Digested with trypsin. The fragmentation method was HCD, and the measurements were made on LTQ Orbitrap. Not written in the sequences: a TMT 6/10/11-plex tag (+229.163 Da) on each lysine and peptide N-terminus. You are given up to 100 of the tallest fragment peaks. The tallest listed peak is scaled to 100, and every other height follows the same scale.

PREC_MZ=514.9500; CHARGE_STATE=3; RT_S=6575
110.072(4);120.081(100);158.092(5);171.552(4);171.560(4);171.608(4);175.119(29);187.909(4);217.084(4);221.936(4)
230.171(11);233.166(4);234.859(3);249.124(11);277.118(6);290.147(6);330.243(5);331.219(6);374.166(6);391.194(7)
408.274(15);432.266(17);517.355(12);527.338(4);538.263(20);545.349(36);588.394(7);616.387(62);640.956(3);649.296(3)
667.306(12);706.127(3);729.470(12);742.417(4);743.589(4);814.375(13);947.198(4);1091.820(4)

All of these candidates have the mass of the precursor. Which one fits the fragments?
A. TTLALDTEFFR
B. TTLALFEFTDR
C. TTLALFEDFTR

B
Matched b and y ion counts: 7 for A, 11 for B and 9 for C.

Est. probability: 0.99
Annotation: y1 = 175.119; y2 = 290.147; y3 = 391.194; y4 = 538.263; y5 = 667.306; y6 = 814.375; b1 = 331.219; b2 = 432.266; b3 = 545.349; b4 = 616.387; b5 = 729.470; y1-NH3 = 158.092; y3-NH3 = 374.166; y5-H2O = 649.296; b3-H2O = 527.338; a3 = 517.355; a4 = 588.394; internal-TD = 217.084; internal-FT = 249.124; internal-FE = 277.118; imm. F = 120.081; whole tag = 230.171